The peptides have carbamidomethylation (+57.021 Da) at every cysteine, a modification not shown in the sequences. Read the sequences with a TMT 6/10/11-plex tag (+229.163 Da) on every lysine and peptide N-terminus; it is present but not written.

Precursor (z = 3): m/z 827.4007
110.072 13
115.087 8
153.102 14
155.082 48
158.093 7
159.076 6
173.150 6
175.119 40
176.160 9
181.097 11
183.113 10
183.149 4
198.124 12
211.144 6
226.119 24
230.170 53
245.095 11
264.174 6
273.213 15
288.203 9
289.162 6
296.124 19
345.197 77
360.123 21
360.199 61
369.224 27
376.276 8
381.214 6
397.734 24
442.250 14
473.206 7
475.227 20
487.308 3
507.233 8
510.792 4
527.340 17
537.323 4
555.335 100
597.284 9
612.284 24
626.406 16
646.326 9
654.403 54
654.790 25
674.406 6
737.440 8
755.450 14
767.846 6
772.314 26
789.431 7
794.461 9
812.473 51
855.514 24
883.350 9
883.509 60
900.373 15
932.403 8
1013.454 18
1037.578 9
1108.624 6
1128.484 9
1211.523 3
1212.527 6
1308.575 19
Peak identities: 555.335 b(3)+ | 345.197 b(1)+ | 360.199 y(3)+ | 883.509 b(7)+ | 654.403 b(4)+ | 230.170 tag ion | 812.473 b(6)+ | 155.082 int. PG | 175.119 y(1)+ | 772.314 y(6)+ | 855.514 a(7)+ | 226.119 int. GAP | 612.284 y(5)+ | 360.123 int. PM[Oxidation]D | 475.227 y(4)+ | 1308.575 y(11)-CH4SO+ | 1013.454 y(8)+ | 527.340 a(3)+ | 626.406 a(4)+ | 900.373 y(7)+ | 755.450 b(5)+ | 442.250 b(2)+ | 110.072 imm. H | 245.095 int. PM[Oxidation] | 1037.578 b(9)+ | 794.461 b(6)-H2O+ | 1128.484 y(9)+ | 883.350 y(7)-NH3+ | 507.233 y(8)++ | 737.440 b(5)-H2O+ | 473.206 int. PM[Oxidation]DL | 158.093 y(1)-NH3+ | 159.076 int. TG | 289.162 y(2)+ | 1108.624 b(10)+ | 211.144 int. PL | 183.149 int. PL-CO | 537.323 b(3)-H2O+ | 1211.523 y(10)-CH4SO+
ID: DPLVTGAPGAPM[Oxidation]DLQCHDANR
Estimated probability: 0.95
PTMs: oxidation on M12
Molecular formula: C100[13C]4H167N30[15N]O35S2
Monoisotopic mass: 2479.1787 Da
Cleavages seen: 18 of 20
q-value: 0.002
Peptide ends: one end was not made by the enzyme

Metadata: organism=Mus musculus. Recorded for this sample: strain: C57BL/6 background; material: tibialis anterior muscle; health: mixed: healthy and Duchenne muscular dystrophy models; time: 16 weeks of age; multiplexed genotypes: wild type, mdx, mdx52 (3 mice each); fraction: IEF fraction 28. The proteins were cleaved with trypsin. Acquisition: HCD on Q Exactive.